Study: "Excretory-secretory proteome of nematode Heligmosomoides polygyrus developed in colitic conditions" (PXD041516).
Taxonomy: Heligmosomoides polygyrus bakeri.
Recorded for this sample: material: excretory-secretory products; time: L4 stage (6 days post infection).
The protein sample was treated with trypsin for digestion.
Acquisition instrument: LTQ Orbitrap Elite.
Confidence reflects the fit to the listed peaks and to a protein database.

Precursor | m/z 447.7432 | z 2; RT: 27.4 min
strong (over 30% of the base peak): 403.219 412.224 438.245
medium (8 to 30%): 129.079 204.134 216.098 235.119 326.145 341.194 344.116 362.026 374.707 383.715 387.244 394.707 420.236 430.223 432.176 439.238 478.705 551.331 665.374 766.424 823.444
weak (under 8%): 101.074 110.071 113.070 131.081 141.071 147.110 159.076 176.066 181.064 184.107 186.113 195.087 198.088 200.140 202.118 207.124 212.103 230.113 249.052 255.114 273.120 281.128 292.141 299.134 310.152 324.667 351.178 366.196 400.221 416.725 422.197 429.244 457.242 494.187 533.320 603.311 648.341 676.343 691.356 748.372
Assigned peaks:
* 110.071 = immonium H
* 131.081 = int. GT-CO
* 147.110 = y1
* 159.076 = int. GT
* 195.087 = int. HG
* 198.088 = int. TN-H2O
* 202.118 = a3
* 204.134 = y2
* 207.124 = int. PH-CO
* 212.103 = b3-H2O
* 216.098 = int. TN
* 230.113 = b3
* 235.119 = int. PH
* 273.120 = int. GTN
* 292.141 = int. PHG
* 326.145 = b4-H2O
* 341.194 = y3
* 374.707 = y7-H2O²⁺
* 383.715 = y7²⁺
* 403.219 = y8-H2O²⁺
* 412.224 = y8²⁺
* 420.236 = y4-H2O
* 429.244 = a5
* 438.245 = y4
* 457.242 = b5
* 551.331 = y5
* 648.341 = y6-NH3
* 665.374 = y6
* 691.356 = b7
* 748.372 = b8
* 766.424 = y7
* 823.444 = y8
Putative IDs: {"AGTNLPHGK": "very high"}
Molecular formula: C38H63N13O12 | Calculated mass: 893.4719 Da | Mass error: -0.1 ppm | Share of listed intensity explained: 70% | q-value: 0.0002 | Observed mass: 893.472 Da | Order not fixed by the main ion series: none